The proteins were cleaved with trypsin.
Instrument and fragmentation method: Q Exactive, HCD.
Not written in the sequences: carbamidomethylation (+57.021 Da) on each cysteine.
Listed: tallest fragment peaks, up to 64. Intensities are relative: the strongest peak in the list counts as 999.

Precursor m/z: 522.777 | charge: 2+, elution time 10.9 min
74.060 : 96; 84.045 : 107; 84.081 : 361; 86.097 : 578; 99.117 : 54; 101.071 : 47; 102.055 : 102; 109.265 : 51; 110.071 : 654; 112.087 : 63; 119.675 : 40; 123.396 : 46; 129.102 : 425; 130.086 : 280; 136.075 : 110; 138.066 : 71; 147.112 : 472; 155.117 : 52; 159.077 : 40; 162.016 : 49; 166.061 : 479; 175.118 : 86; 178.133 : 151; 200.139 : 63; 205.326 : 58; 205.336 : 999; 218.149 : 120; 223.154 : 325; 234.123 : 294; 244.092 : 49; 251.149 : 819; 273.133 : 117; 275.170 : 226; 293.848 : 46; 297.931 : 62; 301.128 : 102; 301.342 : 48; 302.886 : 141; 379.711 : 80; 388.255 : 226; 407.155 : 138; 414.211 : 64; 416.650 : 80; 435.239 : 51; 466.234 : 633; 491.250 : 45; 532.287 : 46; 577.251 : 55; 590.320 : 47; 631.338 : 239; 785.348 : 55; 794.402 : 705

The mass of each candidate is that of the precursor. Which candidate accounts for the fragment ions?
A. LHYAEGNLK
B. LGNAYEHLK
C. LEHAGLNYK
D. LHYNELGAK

D: LHYNELGAK. In terms of matched b and y ions, the counts are 7 for A, 3 for B, 2 for C and 9 for D.

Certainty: secure
What each peak is: b2 251.149, y7 794.402, imm(H) 110.071, y8++ 466.234, imm(L/I) 86.097, y1 147.112, y1-H2O 129.102, imm(K-NH3) 84.081, a2 223.154, y1-NH3 130.086, y6 631.338, y4 388.255, y3 275.170, int(YNE) 407.155, y2 218.149, int(HY-CO) 273.133, imm(Y) 136.075, imm(E-H2O) 84.045, imm(E) 102.055, int(HY) 301.128, b3 414.211, y2-H2O 200.139, int(NE) 244.092